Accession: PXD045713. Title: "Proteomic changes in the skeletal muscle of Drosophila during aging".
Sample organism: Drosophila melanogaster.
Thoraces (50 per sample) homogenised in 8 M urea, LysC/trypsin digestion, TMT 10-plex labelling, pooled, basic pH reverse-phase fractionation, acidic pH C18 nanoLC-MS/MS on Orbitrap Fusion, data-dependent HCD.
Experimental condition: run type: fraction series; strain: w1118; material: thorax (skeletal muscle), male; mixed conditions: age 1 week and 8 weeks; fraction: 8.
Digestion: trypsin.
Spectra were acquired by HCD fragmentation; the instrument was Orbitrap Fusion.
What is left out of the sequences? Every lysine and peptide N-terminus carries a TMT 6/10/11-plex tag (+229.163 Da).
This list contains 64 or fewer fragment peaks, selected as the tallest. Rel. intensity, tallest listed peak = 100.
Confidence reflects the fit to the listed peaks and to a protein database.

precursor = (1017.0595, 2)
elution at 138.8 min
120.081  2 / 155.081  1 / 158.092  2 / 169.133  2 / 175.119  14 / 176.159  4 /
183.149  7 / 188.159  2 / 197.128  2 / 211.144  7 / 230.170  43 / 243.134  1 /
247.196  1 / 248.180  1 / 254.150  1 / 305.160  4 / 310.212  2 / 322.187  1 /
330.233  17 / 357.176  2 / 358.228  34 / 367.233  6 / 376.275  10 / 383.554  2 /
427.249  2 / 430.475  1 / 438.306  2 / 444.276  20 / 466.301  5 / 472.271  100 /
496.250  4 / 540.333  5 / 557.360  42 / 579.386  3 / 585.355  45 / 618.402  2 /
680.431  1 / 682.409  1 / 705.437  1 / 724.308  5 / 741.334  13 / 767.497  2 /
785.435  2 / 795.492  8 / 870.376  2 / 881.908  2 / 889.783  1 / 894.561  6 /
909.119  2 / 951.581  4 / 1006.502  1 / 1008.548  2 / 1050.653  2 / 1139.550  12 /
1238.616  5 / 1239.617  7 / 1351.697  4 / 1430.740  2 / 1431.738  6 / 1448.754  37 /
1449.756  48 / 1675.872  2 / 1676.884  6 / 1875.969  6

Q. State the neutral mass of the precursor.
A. 2032.104 Da, the result of (m/z minus 1.00728) times 2.

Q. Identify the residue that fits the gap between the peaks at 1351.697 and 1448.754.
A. Gap of 97.057 observed, consistent with residue mass 97.053 for proline (P).

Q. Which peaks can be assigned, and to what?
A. 175.119 = y_1 | 322.187 = y_2 | 496.250 = y_4 | 741.334 = y_6 | 870.376 = y_7 | 1139.550 = y_10 | 1238.616 = y_11 | 1351.697 = y_12 | 1448.754 = y_13 | 1675.872 = y_15 | 358.228 = b_1 | 472.271 = b_2 | 585.355 = b_3 | 682.409 = b_4 | 795.492 = b_5 | 894.561 = b_6 | 951.581 = b_7 | 1050.653 = b_8 | 158.092 = y_1-17 | 305.160 = y_2-17 | 724.308 = y_6-17 | 1430.740 = y_13-18 | 1431.738 = y_13-17 | 330.233 = a_1 | 444.276 = a_2 | 557.360 = a_3 | 767.497 = a_5 | 1008.548 = precursor-17^2 | 183.149 = internal IP-28 | 211.144 = internal IP | 243.134 = internal IE | 310.212 = internal PIV | 357.176 = internal IEN | 367.233 = internal PIVG | 466.301 = internal PIVGV | 579.386 = internal PIVGVI | 120.081 = immonium F | 230.170 = cleaved tag | 1239.617 = y_11 isotope | 1449.756 = y_13 isotope

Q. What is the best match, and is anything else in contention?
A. QNIPIVGVIENMSSFR
Chance of being right: 99%

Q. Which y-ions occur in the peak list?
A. y1, y2, y4, y6, y7, y10, y11, y12, y13 and y15.

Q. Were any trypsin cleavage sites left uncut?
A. None were missed.

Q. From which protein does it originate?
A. Cytosolic Fe-S cluster assembly factor Nubp1 homolog (Nubp1, Q9VJI9), residues 224 to 239.